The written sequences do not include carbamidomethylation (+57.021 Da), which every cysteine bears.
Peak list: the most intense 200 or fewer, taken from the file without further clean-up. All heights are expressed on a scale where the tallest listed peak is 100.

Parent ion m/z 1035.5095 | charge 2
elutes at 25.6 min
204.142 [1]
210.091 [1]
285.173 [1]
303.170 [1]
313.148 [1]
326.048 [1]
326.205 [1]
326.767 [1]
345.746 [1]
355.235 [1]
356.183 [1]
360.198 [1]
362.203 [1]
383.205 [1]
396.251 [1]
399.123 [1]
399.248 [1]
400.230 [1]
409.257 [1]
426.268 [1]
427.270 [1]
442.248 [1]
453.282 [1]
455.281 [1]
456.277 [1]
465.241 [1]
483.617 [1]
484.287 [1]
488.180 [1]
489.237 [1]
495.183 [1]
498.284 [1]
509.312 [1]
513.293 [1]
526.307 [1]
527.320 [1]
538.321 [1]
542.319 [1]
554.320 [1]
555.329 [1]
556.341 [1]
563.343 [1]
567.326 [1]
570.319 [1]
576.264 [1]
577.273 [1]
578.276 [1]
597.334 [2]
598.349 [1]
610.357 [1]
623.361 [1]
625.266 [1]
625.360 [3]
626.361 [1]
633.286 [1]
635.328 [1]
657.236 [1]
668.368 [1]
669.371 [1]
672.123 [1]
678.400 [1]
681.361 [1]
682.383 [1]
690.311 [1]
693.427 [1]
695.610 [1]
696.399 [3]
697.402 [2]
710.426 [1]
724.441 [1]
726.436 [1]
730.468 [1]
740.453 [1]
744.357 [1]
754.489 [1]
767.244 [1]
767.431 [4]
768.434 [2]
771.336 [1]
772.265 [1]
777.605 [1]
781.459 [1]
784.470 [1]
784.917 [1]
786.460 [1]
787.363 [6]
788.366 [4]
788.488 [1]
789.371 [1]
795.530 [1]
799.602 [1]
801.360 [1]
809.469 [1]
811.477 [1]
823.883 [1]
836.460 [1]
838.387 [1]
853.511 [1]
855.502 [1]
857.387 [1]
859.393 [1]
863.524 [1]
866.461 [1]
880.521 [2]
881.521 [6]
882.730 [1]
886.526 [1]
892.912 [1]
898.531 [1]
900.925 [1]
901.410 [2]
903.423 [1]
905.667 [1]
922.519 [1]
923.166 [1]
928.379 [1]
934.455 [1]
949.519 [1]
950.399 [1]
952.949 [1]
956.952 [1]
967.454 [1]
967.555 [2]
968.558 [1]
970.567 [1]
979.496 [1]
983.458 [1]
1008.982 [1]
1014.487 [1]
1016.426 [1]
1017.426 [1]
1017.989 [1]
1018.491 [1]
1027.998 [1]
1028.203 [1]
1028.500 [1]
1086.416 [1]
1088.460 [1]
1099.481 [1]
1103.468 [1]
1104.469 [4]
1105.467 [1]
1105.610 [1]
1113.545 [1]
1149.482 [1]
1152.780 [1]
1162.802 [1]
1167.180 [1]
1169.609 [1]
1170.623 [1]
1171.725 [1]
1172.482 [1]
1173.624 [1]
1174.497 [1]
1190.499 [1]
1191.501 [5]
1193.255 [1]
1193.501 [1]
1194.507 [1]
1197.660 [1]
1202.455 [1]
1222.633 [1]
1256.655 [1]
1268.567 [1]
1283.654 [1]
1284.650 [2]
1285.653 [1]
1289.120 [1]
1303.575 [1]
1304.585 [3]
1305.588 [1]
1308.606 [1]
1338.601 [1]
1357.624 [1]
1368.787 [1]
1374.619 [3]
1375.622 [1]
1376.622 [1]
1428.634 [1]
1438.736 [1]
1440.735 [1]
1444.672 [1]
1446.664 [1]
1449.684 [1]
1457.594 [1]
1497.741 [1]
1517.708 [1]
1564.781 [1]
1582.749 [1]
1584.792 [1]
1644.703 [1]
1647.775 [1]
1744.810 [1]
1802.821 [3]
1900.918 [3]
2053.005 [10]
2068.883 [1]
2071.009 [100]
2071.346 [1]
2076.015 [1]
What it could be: {"AVVGVGAAAALSSDNPGGSEGQR": 0.90}
PTMs: none | Formula: C84H140N28O33 | Monoisotopic mass: 2069.0138 Da | Cleavages seen: 17 of 22 | Protein's organism: Periconia digitata | Residues the ladder does not order: A1-V3, G4-V5, G6-A7, Q22-R23
Explained peaks: 303.170 is y2, 360.198 is y3, 426.268 is b5, 427.270 is b5 isotope, 489.237 is y4, 554.320 is b7, 576.264 is y5, 625.360 is b8, 626.361 is b8 isotope, 633.286 is y6, 678.400 is b9-H2O, 690.311 is y7, 696.399 is b9, 697.402 is b9 isotope, 767.431 is b10, 768.434 is b10 isotope, 787.363 is y8, 788.366 is y8 isotope, 789.371 is y8 2nd isotope, 880.521 is b11, 900.925 is y20++, 901.410 is y9, 967.555 is b12, 968.558 is b12 isotope, 1016.426 is y10, 1086.416 is y11-NH3, 1103.468 is y11, 1169.609 is b14, 1172.482 is y12-H2O, 1190.499 is y12, 1283.654 is b15, 1303.575 is y13, 1374.619 is y14, 1375.622 is y14 isotope, 1376.622 is y14 2nd isotope, 1428.634 is y15-NH3

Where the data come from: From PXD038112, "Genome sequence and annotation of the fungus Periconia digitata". The sample was obtained from Periconia digitata. Sample details: strain: Y3 (CNCM I-4278); material: mycelium. Digestion protease: trypsin. Spectrometer: timsTOF Pro.